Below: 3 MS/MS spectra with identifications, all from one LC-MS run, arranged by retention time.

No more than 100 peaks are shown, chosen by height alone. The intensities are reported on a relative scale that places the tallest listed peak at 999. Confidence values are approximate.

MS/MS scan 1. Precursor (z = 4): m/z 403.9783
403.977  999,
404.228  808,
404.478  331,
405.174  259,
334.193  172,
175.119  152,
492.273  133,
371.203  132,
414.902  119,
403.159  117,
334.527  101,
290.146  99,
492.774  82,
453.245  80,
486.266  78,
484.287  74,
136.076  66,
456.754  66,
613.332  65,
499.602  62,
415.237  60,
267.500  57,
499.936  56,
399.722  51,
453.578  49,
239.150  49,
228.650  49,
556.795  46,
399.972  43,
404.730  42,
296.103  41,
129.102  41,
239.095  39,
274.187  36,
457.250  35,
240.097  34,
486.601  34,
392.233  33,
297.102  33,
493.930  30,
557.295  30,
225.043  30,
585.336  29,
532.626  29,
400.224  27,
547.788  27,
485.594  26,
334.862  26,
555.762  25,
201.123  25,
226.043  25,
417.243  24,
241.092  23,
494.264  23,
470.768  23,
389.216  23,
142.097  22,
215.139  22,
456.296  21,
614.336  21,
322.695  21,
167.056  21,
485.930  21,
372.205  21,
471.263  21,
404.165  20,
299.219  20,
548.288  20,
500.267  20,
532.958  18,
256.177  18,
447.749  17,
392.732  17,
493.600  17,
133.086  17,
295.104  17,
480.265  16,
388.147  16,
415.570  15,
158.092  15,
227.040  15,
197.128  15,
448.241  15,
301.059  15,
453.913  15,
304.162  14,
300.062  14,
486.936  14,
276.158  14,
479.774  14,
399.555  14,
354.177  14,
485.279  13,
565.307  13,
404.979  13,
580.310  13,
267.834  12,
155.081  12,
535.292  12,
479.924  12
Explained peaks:
- y1 +R, 175.119
- y2 +E, 304.162
- y3 +L, 417.243
- y5²⁺ +AR, 322.695
- y6³⁺ +R, 267.500
- y8³⁺ +AE, 334.193
- y9²⁺ +E, 565.307
- y10³⁺ +L, 414.902
- y11³⁺ +D, 453.245
- b2 +VR, 256.177
- b3 +D, 371.203
- b4 +L, 484.287
- b5 +E, 613.332
- b10³⁺, 399.555
- b12³⁺ +LE, 480.265
- y1-NH3, 158.092
- y6-NH3²⁺, 392.233
- y7-NH3²⁺, 456.754
- y8-NH3²⁺, 492.273
- y9-NH3²⁺, 556.795
- b2-NH3, 239.150
- b3-NH3, 354.177
- a4, 456.296
- a5, 585.336
- precursor-NH3⁴⁺, 399.722
- precursor⁴⁺, 403.977
- y6³⁺ M+1, 267.834
- y8³⁺ M+1, 334.527
- y8³⁺ M+2, 334.862
- b3 M+1, 372.205
- y6-NH3²⁺ M+1, 392.732
- precursor-NH3⁴⁺ M+1, 399.972
- precursor-NH3⁴⁺ M+2, 400.224
- precursor⁴⁺ M+1, 404.228
- precursor⁴⁺ M+2, 404.478
- precursor⁴⁺ M+3, 404.730
- y10³⁺ M+1, 415.237
- y10³⁺ M+2, 415.570
- y11³⁺ M+1, 453.578
- y11³⁺ M+2, 453.913
- y8-NH3²⁺ M+1, 492.774
- y9-NH3²⁺ M+1, 557.295
- b5 M+1, 614.336
Best hit: VRDLEAERARLER 99%
Mods: none | Calculated mass: 1611.8805 Da | Cleavages seen: 9 of 12 | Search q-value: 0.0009 | Protein's organism: Homo sapiens

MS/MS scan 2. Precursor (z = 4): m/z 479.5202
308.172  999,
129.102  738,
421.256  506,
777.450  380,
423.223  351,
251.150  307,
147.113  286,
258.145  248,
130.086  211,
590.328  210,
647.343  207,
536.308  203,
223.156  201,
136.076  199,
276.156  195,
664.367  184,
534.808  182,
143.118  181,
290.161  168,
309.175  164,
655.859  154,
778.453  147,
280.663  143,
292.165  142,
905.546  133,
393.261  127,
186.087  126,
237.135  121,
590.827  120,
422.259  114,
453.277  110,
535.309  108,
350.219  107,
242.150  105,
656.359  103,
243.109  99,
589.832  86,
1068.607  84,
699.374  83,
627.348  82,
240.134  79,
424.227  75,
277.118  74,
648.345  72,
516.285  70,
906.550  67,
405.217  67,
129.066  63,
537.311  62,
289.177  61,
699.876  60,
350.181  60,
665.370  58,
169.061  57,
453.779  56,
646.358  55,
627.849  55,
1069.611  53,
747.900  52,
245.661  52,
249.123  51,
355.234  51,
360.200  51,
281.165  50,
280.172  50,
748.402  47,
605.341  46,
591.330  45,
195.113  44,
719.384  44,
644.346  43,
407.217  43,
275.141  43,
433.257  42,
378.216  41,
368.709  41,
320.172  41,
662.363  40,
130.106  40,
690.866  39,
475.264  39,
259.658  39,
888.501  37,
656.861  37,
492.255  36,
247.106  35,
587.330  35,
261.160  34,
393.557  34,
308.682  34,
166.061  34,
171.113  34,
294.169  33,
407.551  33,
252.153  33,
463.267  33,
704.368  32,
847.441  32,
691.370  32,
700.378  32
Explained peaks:
- y1 +K, 147.113
- y2 +E, 276.156
- y3 +F, 423.223
- y4 +I, 536.308
- y5 +Q, 664.367
- y6 +I, 777.450
- y7 +K, 905.546
- y7²⁺, 453.277
- y8 +Y, 1068.607
- y8²⁺, 534.808
- y10²⁺ +GQ, 627.348
- y11²⁺ +G, 655.859
- y12²⁺ +S, 699.374
- y13²⁺ +P, 747.900
- b2 +AV, 171.113
- b3 +H, 308.172
- b4 +L, 421.256
- b5²⁺ +P, 259.658
- b6 +S, 605.341
- b7 +G, 662.363
- b8 +G, 719.384
- b9 +Q, 847.441
- y1-H2O, 129.102
- y1-NH3, 130.086
- y2-H2O, 258.145
- y3-H2O, 405.217
- y5-H2O, 646.358
- y5-NH3, 647.343
- y9-H2O²⁺, 589.832
- y12-NH3²⁺, 690.866
- b3-H2O, 290.161
- b6-H2O, 587.330
- b6-H2O²⁺, 294.169
- b7-H2O, 644.346
- a2, 143.118
- a4, 393.261
- precursor-NH3⁴⁺, 475.264
- int. GQ, 186.087
- int. HL-CO, 223.156
- int. VH, 237.135
- int. IQ, 242.150
- int. GGQ, 243.109
- int. FE-CO, 249.123
- int. HL, 251.150
- int. IF, 261.160
- int. FE, 277.118
- int. YK, 292.165
- int. VHL, 350.219
- int. IQI, 355.234
- imm. Y, 136.076
- y1-H2O M+1, 130.106
- int. HL M+1, 252.153
- b3 M+1, 309.175
- b4 M+1, 422.259
- y3 M+1, 424.227
- y7²⁺ M+1, 453.779
- y8²⁺ M+1, 535.309
- y4 M+1, 537.311
- y10²⁺ M+1, 627.849
- y5-NH3 M+1, 648.345
- y11²⁺ M+1, 656.359
- y11²⁺ M+2, 656.861
- y5 M+1, 665.370
- y12-NH3²⁺ M+1, 691.370
- y12²⁺ M+1, 699.876
- y12²⁺ M+2, 700.378
- y13²⁺ M+1, 748.402
- y6 M+1, 778.453
- y7 M+1, 906.550
- y8 M+1, 1069.611
Best hit: AVHLPSGGQYKIQIFEK 99%
Mods: none | Calculated mass: 1914.0363 Da | Cleavages seen: 15 of 16 | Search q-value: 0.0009 | Protein's organism: Homo sapiens

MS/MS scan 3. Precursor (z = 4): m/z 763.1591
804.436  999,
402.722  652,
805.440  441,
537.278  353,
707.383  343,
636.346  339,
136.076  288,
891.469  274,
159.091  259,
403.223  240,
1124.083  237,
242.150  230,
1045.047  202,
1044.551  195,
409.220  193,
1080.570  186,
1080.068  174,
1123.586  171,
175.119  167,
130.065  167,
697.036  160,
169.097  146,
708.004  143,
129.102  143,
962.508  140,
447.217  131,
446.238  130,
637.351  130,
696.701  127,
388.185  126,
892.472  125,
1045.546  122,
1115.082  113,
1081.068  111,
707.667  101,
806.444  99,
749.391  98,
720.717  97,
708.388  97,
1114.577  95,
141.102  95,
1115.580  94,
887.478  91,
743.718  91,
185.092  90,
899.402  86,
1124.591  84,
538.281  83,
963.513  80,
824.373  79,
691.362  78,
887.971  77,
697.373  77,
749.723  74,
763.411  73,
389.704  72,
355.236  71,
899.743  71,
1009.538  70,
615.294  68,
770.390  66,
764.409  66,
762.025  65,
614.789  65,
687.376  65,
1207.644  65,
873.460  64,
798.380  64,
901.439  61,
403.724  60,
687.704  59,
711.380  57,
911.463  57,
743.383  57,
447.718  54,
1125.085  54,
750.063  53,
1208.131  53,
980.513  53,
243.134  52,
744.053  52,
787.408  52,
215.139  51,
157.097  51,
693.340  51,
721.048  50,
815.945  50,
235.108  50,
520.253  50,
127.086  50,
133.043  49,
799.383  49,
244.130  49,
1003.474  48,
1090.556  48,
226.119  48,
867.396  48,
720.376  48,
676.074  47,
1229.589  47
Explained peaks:
- y1 +R, 175.119
- y3 +SF, 409.220
- y4 +Q, 537.278
- y5 +V, 636.346
- y6 +A, 707.383
- y7 +P, 804.436
- y7²⁺, 402.722
- y8 +S, 891.469
- y8²⁺, 446.238
- y9 +A, 962.508
- y11 +GA, 1090.556
- b3 +(-17.03)-QYL, 388.185
- b14²⁺, 887.478
- b15²⁺ +W, 980.513
- b17²⁺ +GA, 1044.551
- b17³⁺, 696.701
- b18²⁺ +A, 1080.068
- b18³⁺, 720.376
- b19²⁺ +S, 1123.586
- b19³⁺, 749.391
- y4-NH3, 520.253
- y7-NH3, 787.408
- y8-H2O, 873.460
- b19-H2O²⁺, 1114.577
- int. PA-CO, 141.102
- int. SP-CO, 157.097
- int. PA, 169.097
- int. SP, 185.092
- int. SF, 235.108
- int. DK, 244.130
- imm. Y, 136.076
- imm. W, 159.091
- y7²⁺ M+1, 403.223
- y7²⁺ M+2, 403.724
- y4 M+1, 538.281
- y5 M+1, 637.351
- b17³⁺ M+1, 697.036
- b17³⁺ M+2, 697.373
- y6 M+1, 708.388
- b18³⁺ M+1, 720.717
- b18³⁺ M+2, 721.048
- b19³⁺ M+1, 749.723
- b19³⁺ M+2, 750.063
- y7 M+1, 805.440
- y7 M+2, 806.444
- b14²⁺ M+1, 887.971
- y8 M+1, 892.472
- y9 M+1, 963.513
- b17²⁺ M+1, 1045.047
- b17²⁺ M+2, 1045.546
- b18²⁺ M+1, 1080.570
- b18²⁺ M+2, 1081.068
- b19-H2O²⁺ M+1, 1115.082
- b19-H2O²⁺ M+2, 1115.580
- b19²⁺ M+1, 1124.083
- b19²⁺ M+2, 1124.591
- b19²⁺ M+3, 1125.085
Best hit: (-17.03)-QYLLDKKEYRKPIDWGAASPAVQSFR 99%
Mods: cyclisation to pyroglutamate on the N-terminus | Calculated mass: 3048.5821 Da | Cleavages seen: 11 of 25 | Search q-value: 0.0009 | Protein's organism: Homo sapiens

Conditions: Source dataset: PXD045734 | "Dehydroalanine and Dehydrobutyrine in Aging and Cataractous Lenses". This one is from Homo sapiens. The proteins had been digested by trypsin. Mass spectrometer Q Exactive, fragmentation HCD.